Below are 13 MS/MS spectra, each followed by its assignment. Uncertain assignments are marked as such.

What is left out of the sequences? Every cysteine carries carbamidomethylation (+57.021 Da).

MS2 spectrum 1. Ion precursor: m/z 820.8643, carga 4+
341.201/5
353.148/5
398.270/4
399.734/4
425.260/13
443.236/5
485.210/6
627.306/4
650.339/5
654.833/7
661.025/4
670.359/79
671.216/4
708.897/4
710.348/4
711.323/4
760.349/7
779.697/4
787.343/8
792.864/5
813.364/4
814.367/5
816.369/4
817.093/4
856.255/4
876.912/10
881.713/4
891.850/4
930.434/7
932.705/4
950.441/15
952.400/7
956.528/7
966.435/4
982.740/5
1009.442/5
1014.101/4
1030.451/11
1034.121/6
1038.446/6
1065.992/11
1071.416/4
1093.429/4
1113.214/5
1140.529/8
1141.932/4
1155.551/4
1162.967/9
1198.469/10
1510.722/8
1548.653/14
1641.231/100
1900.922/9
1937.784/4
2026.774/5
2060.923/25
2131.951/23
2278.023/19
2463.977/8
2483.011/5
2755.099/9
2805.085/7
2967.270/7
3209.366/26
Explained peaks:
670.359 y(6)
399.734 y(7) 2+
956.528 y(9)
1009.442 y(17) 2+
1065.992 y(18) 2+
952.400 y(25) 3+
1548.653 y(28) 2+
3209.366 y(29)
2483.011 b(23)
816.369 precursor-H2O 4+
Putative IDs: {"ALGALVDSCAPGLCPDWDSWDASKPVNNAR, carrying a calcium ion in place of two protons (+37.947 Da) at an undetermined site": "40%", "something else": "60%"}

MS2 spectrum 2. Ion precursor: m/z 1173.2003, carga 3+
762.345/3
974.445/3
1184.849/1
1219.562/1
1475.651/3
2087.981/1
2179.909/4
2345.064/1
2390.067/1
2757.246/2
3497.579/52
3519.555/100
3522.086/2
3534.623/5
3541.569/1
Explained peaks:
974.445 y(8)
1475.651 y(12)
2179.909 y(18)
762.345 b(6)
Putative IDs: {"EPPYFQPPTAPLPQN[Deamidated]GCFPCPFPCQAQQSR": "55%", "something else": "45%"}

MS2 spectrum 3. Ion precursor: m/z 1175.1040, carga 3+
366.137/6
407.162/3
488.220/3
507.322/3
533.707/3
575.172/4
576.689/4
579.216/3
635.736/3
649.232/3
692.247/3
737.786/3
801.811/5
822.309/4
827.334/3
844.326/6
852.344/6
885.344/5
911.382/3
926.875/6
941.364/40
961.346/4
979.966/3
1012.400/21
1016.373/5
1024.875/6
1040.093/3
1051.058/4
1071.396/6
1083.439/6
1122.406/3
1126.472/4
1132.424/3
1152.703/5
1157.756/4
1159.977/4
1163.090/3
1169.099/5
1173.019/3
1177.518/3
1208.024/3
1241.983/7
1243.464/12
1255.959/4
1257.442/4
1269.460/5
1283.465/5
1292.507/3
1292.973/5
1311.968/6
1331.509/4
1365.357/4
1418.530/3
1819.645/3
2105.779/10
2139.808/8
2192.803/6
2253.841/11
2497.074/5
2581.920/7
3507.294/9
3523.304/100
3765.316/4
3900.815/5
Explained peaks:
827.334 y(6)
941.364 y(8)
1012.400 y(9)
1083.439 y(10)
1243.464 y(11)
737.786 y(14) 2+
801.811 y(15) 2+
852.344 y(16) 2+
2139.808 y(19)
2253.841 y(20)
1269.460 b(10)
692.247 b(11) 2+
1819.645 b(14)
1024.875 b(16) 2+
2105.779 b(17)
2192.803 b(18)
1255.959 b(21) 2+
2581.920 b(22)
533.707 y(10)-NH3 2+
575.172 b(5)-H2O
576.689 b(9)-H2O 2+
1016.373 b(16)-NH3 2+
1169.099 precursor-NH3 3+
Putative IDs: {"DCTTDKCCEVNCEFTQGSSCAAGGCCLSCK selected as M+1": "90%"}
Elemental formula: C132H212N42O55S8
Calculated mass: 3521.2849 Da
Bond coverage: 12 of 29
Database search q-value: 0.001

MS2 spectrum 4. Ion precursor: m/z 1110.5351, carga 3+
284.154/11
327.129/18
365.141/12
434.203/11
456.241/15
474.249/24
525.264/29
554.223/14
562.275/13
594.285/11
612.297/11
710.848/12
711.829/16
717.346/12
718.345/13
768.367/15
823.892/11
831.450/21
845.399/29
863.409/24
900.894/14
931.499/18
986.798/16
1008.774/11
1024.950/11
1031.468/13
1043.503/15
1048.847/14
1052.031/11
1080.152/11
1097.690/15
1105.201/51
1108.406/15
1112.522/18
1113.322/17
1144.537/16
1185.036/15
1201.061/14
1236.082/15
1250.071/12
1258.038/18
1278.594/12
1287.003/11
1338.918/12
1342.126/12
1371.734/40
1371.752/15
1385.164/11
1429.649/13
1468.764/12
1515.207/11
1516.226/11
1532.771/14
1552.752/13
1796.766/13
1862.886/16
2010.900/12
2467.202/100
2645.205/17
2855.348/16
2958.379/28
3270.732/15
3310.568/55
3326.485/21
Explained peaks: -
Putative IDs: none found

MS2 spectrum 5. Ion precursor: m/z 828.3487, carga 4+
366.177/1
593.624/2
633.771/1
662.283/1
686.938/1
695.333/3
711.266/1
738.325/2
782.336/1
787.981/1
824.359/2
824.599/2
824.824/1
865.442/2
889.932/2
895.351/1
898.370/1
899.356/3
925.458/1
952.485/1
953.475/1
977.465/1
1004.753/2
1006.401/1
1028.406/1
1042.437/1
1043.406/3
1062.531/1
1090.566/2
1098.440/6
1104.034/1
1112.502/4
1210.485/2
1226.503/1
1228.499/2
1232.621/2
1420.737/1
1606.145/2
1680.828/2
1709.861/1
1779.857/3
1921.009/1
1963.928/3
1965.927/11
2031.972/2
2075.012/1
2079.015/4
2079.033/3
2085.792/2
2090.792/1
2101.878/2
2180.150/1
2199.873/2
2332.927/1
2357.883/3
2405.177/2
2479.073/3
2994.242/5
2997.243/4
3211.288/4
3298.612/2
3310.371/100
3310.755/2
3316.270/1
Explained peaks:
695.333 y(5)
865.442 y(7)
952.485 y(8)
1112.502 y(9)
3211.288 y(27)
1606.145 y(27) 2+
2085.792 b(18)
1043.406 b(18) 2+
3310.371 precursor
Putative IDs: {"VSEPICGSNQVTYEGECHLCSGILYEDR and a potassium ion in place of a proton (+37.956 Da), position not fixed by the fragments": "40%", "something else": "60%"}

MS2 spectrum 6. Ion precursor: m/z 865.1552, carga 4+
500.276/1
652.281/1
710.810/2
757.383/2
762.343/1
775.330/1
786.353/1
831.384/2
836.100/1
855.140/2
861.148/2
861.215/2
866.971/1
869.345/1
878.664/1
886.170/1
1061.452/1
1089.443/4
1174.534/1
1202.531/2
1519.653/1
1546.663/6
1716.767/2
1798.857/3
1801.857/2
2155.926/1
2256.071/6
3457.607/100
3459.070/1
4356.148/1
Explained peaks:
757.383 y(6)
1798.857 y(15)
2256.071 y(19)
1089.443 b(9)
1202.531 b(10)
1546.663 b(13)
1716.767 b(15)
1061.452 a(9)
1174.534 a(10)
3457.607 precursor
Putative IDs: {"[Delta:H(2)C(2)]-EGSSHNWQHITDQIGMFCFTGLKPEQVER": "35%", "something else": "65%"}

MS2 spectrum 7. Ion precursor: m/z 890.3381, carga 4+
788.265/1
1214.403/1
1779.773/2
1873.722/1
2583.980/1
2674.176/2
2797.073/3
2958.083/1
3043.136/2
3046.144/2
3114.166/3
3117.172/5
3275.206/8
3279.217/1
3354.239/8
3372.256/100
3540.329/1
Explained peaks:
1873.722 y(15)
2797.073 y(23)
3275.206 y(27)
3372.256 y(28)
3354.239 y(28)-H2O
Putative IDs: {"GEPCASCPDHCEDGLCTNSCGHEDKYTNCK": "60%", "something else": "40%"}

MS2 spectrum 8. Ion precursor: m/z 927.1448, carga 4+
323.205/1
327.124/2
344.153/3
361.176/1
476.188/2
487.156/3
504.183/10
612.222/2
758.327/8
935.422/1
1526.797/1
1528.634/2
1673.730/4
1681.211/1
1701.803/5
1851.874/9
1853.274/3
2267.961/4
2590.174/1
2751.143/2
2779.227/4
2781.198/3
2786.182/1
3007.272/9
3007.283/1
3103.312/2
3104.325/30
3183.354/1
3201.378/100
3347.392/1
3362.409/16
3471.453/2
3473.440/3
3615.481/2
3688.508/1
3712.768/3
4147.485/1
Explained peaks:
758.327 y(6)
1528.634 y(12)
2267.961 y(18)
2590.174 y(21)
3007.283 y(24)
3104.325 y(25)
3201.378 y(26)
1681.211 y(27) 2+
344.153 b(3)
504.183 b(4)
327.124 b(3)-NH3
487.156 b(4)-NH3
476.188 a(4)
323.205 internal-PPK
612.222 internal-PPPCC
Putative IDs: {"TNQCPPPCCPPKPCCPPKPCCPQKPPCCPK selected as M+1": "90%"}
Elemental formula: C152H242N46O44S9
Calculated mass: 3703.5599 Da
Bond coverage: 8 of 29
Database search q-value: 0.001

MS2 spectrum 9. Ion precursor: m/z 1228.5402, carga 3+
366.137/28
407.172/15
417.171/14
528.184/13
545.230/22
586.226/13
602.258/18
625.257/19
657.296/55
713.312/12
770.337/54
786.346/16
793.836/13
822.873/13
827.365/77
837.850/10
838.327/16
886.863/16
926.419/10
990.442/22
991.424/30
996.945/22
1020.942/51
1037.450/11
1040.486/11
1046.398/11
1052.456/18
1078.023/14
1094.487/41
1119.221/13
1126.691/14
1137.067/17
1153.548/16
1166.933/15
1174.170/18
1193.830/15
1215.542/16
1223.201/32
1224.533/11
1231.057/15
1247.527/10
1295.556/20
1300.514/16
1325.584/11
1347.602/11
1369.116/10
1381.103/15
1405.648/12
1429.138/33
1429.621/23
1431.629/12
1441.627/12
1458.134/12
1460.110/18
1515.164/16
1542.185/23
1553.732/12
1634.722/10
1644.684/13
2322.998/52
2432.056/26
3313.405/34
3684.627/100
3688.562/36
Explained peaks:
657.296 y(5)
786.346 y(6)
990.442 y(8)
793.836 y(14) 2+
2322.998 y(22)
1295.556 y(25) 2+
1429.138 y(28) 2+
417.171 b(5)
545.230 b(6)
602.258 b(7)
770.337 b(9)
827.365 b(10)
1037.450 b(12)
1094.487 b(13)
2432.056 b(28)
Putative IDs: {"GSQGSQGPAGPP[Oxidation]GPP[Oxidation]GP[Oxidation]P[Oxidation]GPP[Oxidation]GVSGGGYDFGFEGDFYR": "15%", "GSQGSQGPAGPP[Oxidation]GPP[Oxidation]GPP[Oxidation]GP[Oxidation]P[Oxidation]GVSGGGYDFGFEGDFYR": "10%", "something else": "75%"}
The site of the modification is ambiguous.

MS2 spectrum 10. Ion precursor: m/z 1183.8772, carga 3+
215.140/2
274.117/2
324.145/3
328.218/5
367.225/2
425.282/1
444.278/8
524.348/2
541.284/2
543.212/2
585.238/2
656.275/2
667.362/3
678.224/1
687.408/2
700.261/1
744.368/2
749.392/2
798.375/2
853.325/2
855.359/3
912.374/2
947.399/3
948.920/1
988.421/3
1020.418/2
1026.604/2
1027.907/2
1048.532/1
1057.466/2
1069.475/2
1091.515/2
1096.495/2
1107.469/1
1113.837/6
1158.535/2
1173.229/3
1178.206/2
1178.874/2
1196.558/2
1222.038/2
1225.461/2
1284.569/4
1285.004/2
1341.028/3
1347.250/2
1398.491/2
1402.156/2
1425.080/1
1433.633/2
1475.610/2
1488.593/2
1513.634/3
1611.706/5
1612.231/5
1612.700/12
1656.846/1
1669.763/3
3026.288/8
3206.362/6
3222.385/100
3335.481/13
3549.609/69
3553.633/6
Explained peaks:
444.278 y(4)
1026.604 y(9)
667.362 y(11) 2+
1433.633 y(23) 2+
3026.288 y(24)
1513.634 y(24) 2+
3222.385 y(26)
1611.706 y(26) 2+
3335.481 y(27)
215.140 b(2)
328.218 b(3)
425.282 b(4)
524.348 b(5)
1178.206 precursor-NH3 3+
3549.609 precursor
Putative IDs: {"TLIPVCADNQM[Oxidation]TYYNACYFCLEQLVSPIK, carrying a sodium ion in place of a proton (+21.982 Da) at an undetermined site": "40%", "something else": "60%"}

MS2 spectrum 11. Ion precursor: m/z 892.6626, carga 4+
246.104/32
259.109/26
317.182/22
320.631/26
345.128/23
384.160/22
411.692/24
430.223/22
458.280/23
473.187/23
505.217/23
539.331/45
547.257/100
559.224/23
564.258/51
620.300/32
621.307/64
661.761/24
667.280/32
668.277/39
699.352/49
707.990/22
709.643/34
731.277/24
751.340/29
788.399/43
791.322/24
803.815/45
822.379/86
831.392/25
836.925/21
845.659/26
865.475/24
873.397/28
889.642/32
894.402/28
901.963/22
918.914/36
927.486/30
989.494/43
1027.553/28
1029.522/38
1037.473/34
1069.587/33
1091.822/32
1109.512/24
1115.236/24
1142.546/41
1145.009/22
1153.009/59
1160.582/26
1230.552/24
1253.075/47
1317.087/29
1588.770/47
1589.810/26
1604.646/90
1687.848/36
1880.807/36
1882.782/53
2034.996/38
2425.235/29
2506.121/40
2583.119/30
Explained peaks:
539.331 y(5)
699.352 y(6)
1027.553 y(9)
1142.546 y(10)
1588.770 y(14)
1687.848 y(15)
2034.996 y(18)
620.300 b(6)
1604.646 b(15)
1880.807 b(17)
259.109 b(2)-NH3
Putative IDs: {"FQSSAVM[Oxidation]ALQEASEAYLVGLFEDTNLCAIHAK plus a calcium ion in place of two protons (+37.947 Da), site not determined": "40%", "something else": "60%"}

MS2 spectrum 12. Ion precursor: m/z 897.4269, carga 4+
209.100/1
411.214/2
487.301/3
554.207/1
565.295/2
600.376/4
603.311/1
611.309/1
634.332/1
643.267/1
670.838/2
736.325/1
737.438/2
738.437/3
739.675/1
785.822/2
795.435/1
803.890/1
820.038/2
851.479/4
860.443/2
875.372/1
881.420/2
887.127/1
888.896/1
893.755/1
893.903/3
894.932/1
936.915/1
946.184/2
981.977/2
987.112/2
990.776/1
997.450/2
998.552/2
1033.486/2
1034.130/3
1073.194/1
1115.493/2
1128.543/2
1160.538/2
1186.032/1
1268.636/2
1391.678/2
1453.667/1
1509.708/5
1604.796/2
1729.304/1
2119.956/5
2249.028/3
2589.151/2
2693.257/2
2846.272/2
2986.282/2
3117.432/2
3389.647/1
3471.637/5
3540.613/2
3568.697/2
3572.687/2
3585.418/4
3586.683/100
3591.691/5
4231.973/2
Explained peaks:
487.301 y(5)
600.376 y(6)
737.438 y(7)
851.479 y(8)
998.552 y(9)
565.295 y(10) 2+
1509.708 y(13)
2119.956 y(18)
3471.637 y(31)
1268.636 b(12)
1604.796 b(15)
611.309 b(17) 3+
981.977 b(18) 2+
820.038 b(22) 3+
2589.151 b(23)
1034.130 b(27) 3+
1115.493 y(19)-H2O 2+
3586.683 precursor
Putative IDs: {"N[Deamidated]GMAVIRPPGHHAQHNLMDGYCMFNHLAVAAR": "60%", "NGMAVIRPPGHHAQ[Deamidated]HNLMDGYCMFNHLAVAAR": "15%", "NGMAVIRPPGHHAQHN[Deamidated]LMDGYCMFNHLAVAAR": "10%"}
The site of the modification is ambiguous.

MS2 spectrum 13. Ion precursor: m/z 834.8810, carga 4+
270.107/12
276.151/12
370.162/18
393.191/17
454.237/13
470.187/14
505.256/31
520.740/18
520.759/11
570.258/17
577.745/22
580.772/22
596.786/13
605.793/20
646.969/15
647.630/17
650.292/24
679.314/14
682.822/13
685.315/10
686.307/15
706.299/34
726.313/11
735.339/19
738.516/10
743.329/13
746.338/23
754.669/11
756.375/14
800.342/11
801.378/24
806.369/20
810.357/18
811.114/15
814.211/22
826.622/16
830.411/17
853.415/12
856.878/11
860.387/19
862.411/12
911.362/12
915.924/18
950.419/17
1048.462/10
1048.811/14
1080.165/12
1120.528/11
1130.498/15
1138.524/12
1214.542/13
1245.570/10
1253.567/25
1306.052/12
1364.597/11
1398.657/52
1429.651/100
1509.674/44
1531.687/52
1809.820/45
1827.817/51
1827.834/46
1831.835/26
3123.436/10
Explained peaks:
276.151 y(2)
505.256 y(4)
860.387 y(7)
580.772 y(10) 2+
1429.651 y(13)
801.378 y(15) 2+
1827.817 y(17)
454.237 b(4)
1138.524 b(11)
1253.567 b(12)
1509.674 b(15)
856.878 y(16)-H2O 2+
1809.820 y(17)-H2O
1120.528 b(11)-H2O
1364.597 b(14)-NH3
746.338 b(15)-H2O 2+
270.107 internal-PGD
470.187 internal-PAEGN[Deamidated]
685.315 internal-PQESKD
Putative IDs: {"VPQESKDPAEGN[Deamidated]GAQPEATPGDGDKPEETQEK": "85%", "something else": "15%"}
Elemental formula: C137H214N38O59
Calculated mass: 3335.4913 Da
Bond coverage: 10 of 31

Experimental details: Sample species: Mus musculus. Proteins were subjected to digestion with trypsin. MS/MS acquired on timsTOF Pro. The software merged each recognised isotope cluster into one peak at charge 1.